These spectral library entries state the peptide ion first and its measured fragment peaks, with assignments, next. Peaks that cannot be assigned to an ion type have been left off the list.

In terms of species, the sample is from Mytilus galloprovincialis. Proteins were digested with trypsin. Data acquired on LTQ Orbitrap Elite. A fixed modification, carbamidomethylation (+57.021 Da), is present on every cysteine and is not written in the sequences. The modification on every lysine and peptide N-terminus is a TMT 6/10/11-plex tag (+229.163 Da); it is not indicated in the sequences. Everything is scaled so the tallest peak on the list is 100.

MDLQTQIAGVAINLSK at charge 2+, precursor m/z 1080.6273
230.170   69 (cleaved tag)
361.209   14 (b(1))
376.273   26 (y(1))
463.306   39 (y(2))
476.236   82 (b(2))
589.320   35 (b(3))
690.432   26 (y(4))
717.377   60 (b(4))
818.424   42 (b(5))
874.549   19 (y(6))
946.485   100 (b(6))
1030.644   55 (y(8))
1059.558   44 (b(7))
1101.670   52 (y(9))
1130.609   22 (b(8))
1187.618   32 (b(9))
ID confidence: 0.99

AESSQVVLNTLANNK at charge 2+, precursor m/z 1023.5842
216.098   6 (internal SQ)
230.169   86 (cleaved tag)
273.212   8 (a(1))
301.206   18 (b(1))
329.180   5 (internal LNT)
376.275   15 (y(1))
402.255   6 (a(2))
430.250   23 (b(2))
473.292   4 (y(2)-NH3)
489.286   8 (a(3))
490.316   19 (y(2))
517.280   15 (b(3))
576.318   11 (a(4))
587.333   5 (y(3)-NH3)
604.314   22 (b(4))
604.360   27 (y(3))
658.370   5 (y(4)-NH3)
675.397   34 (y(4))
704.376   35 (a(5))
714.359   10 (b(5)-H2O)
732.370   92 (b(5))
788.480   24 (y(5))
803.444   21 (a(6))
831.439   100 (b(6))
889.529   19 (y(6))
902.508   6 (a(7))
930.506   71 (b(7))
986.544   8 (y(7)-NH3)
1003.569   35 (y(7))
1043.592   46 (b(8))
1116.652   38 (y(8))
1157.630   32 (b(9))
1215.719   28 (y(9))
1240.668   4 (b(10)-H2O)
1241.661   5 (b(10)-NH3)
1258.676   12 (b(10))
1297.752   6 (y(10)-NH3)
1314.785   8 (y(10))
1343.759   4 (a(11))
1371.755   11 (b(11))
1442.805   7 (b(12))
1529.872   7 (y(12))
1556.829   4 (b(13))
ID confidence: 0.99

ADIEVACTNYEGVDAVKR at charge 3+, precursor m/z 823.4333
133.043   8 (imm. C(cam))
136.075   12 (imm. Y)
175.119   15 (y(1))
230.170   38 (cleaved tag)
273.211   7 (a(1))
301.207   7 (b(1))
358.158   6 (internal DIE)
416.233   39 (b(2))
515.349   10 (y(2)-NH3)
529.316   13 (b(3))
532.375   6 (y(2))
630.365   6 (a(4))
658.359   100 (b(4))
685.453   10 (y(4)-NH3)
702.481   22 (y(4))
757.427   62 (b(5))
800.476   8 (y(5)-NH3)
817.509   14 (y(5))
828.466   47 (b(6))
956.567   10 (y(7)-NH3)
960.493   7 (a(7))
973.599   39 (y(7))
988.490   10 (b(7))
1085.600   6 (y(8)-NH3)
1089.545   6 (b(8))
1102.634   22 (y(8))
1203.574   10 (b(9))
1265.703   27 (y(9))
1362.703   7 (y(10)-NH3)
1379.732   19 (y(10))
1463.755   9 (y(11)-NH3)
1480.780   13 (y(11))
1711.863   18 (y(13))
1766.803   10 (b(14))
ID confidence: 0.99

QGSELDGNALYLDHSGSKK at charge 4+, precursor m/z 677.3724
110.071   37 (imm. H)
136.076   31 (imm. Y)
230.171   58 (cleaved tag)
376.275   18 (y(1))
502.284   16 (b(3))
603.331   13 (a(4))
631.326   100 (b(4))
716.413   13 (a(5))
744.409   39 (b(5))
859.438   52 (b(6))
916.459   68 (b(7))
964.613   27 (y(5))
1030.505   44 (b(8))
1101.532   34 (b(9))
1214.629   19 (b(10))
ID confidence: 0.99